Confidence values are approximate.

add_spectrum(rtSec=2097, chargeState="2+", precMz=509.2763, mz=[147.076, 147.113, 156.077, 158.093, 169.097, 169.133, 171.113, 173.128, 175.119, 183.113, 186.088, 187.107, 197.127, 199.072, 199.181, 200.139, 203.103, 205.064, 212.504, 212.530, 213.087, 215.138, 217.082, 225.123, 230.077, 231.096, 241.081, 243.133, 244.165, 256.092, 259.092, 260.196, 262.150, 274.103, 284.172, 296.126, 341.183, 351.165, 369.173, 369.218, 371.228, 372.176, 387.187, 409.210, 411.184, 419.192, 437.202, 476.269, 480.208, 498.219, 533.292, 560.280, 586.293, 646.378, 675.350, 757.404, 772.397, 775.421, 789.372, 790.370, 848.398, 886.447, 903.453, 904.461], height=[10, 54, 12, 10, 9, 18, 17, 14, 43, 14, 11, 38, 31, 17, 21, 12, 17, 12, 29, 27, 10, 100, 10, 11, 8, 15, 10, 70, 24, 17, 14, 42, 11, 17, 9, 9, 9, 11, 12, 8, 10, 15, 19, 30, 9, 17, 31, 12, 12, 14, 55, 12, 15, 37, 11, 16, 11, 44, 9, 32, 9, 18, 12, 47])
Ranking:
  IEELGSELK | very strong
Modified residues: none
Chemical formula: C44H76N10O17
Precursor mass error: -0.9 ppm
Cleavages seen: 7 of 8
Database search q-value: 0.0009
Precursor neutral mass: 1016.538 Da
Peak labels: {"147.113": "y1", "260.196": "y2", "476.269": "y4", "533.292": "y5", "646.378": "y6", "775.421": "y7", "904.461": "y8", "243.133": "b2", "372.176": "b3", "371.228": "y3-H2O", "757.404": "y7-H2O", "886.447": "y8-H2O", "225.123": "b2-H2O", "215.138": "a2", "256.092": "int. GSE-H2O", "274.103": "int. GSE", "387.187": "int. ELGS"}

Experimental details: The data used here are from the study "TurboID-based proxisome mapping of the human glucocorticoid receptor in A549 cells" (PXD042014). Sample origin: Homo sapiens. Experimental condition: strain: A549; material: cells; extract: streptavidin pull-down of biotinylated proteins. The peptides come from proteins digested with trypsin. The instrument was Q Exactive HF, and the fragmentation method was HCD.